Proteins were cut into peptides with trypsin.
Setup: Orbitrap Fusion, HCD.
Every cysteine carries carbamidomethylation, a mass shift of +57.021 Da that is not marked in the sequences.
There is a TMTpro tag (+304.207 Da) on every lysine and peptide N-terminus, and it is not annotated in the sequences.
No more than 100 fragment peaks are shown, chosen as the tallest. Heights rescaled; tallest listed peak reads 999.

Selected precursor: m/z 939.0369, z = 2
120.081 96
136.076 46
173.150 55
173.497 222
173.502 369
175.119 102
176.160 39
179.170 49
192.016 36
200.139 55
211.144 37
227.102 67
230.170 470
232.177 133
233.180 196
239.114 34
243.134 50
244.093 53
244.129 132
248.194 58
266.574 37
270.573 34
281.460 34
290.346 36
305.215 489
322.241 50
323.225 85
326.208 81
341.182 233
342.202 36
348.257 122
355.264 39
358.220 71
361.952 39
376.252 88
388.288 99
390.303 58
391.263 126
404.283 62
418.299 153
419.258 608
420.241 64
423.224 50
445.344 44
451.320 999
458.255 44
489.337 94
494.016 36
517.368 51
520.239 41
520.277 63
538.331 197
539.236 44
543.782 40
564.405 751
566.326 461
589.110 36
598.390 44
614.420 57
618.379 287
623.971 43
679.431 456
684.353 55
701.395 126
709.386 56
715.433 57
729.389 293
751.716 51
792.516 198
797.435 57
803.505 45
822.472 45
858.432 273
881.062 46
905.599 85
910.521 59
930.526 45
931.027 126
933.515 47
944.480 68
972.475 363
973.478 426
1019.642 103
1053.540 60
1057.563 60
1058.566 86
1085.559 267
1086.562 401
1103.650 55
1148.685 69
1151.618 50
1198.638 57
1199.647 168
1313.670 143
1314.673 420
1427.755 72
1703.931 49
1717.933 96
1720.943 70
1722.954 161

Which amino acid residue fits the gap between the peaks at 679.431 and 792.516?
A gap of 113.085 fits leucine or isoleucine (L/I), residue mass 113.084.

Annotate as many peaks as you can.
120.081 [immonium F]; 136.076 [immonium Y]; 244.093 [EN internal]; 305.215 [whole tag]; 342.202 [LID internal]; 391.263 [a1]; 419.258 [b1]; 451.320 [y1]; 520.239 [YENL internal]; 538.331 [a2]; 564.405 [y2]; 566.326 [b2]; 679.431 [y3]; 701.395 [a3]; 729.389 [b3]; 792.516 [y4]; 858.432 [b4]; 905.599 [y5]; 930.526 [precursor-NH3++]; 944.480 [a5]; 972.475 [b5]; 973.478 [b5 isotope]; 1019.642 [y6]; 1057.563 [a6]; 1085.559 [b6]; 1148.685 [y7]; 1198.638 [b7]; 1313.670 [b8]

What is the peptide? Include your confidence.
NFYENLIDLK
Estimated confidence: near certain
Competing matches: none in contention